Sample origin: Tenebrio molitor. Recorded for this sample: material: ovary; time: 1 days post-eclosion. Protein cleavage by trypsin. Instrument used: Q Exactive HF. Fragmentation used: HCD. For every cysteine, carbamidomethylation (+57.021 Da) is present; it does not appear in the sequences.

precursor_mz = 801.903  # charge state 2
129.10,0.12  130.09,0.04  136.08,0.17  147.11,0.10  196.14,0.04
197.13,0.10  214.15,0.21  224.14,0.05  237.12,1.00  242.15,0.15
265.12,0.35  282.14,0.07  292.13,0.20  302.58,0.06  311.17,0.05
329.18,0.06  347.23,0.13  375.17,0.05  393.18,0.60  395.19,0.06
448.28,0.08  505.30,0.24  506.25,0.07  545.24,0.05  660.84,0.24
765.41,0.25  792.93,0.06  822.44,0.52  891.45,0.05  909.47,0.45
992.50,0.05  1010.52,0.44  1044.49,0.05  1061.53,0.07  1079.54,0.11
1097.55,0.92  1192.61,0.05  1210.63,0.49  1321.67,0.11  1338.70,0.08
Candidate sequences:
#1 TYQLSTSGPYGTSLK (0.99)
Modified residues: none; Formula: C71H111N17O25; Monoisotopic mass: 1601.7937 Da; Explained intensity: 91%; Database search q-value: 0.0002; Observed mass: 1601.791 Da
Assigned peaks: 147.11 = y1 | 347.23 = y3 | 448.28 = y4 | 505.30 = y5 | 765.41 = y7 | 822.44 = y8 | 909.47 = y9 | 1010.52 = y10 | 1097.55 = y11 | 1210.63 = y12 | 1338.70 = y13 | 265.12 = b2 | 393.18 = b3 | 129.10 = y1-H2O | 130.09 = y1-NH3 | 891.45 = y9-H2O | 992.50 = y10-H2O | 1079.54 = y11-H2O | 1321.67 = y13-NH3 | 660.84 = y13-H2O²⁺ | 375.17 = b3-H2O | 237.12 = a2 | 214.15 = QL-CO internal | 242.15 = QL internal | 292.13 = YQ internal | 311.17 = QLS-H2O internal | 329.18 = QLS internal | 136.08 = Imm-Y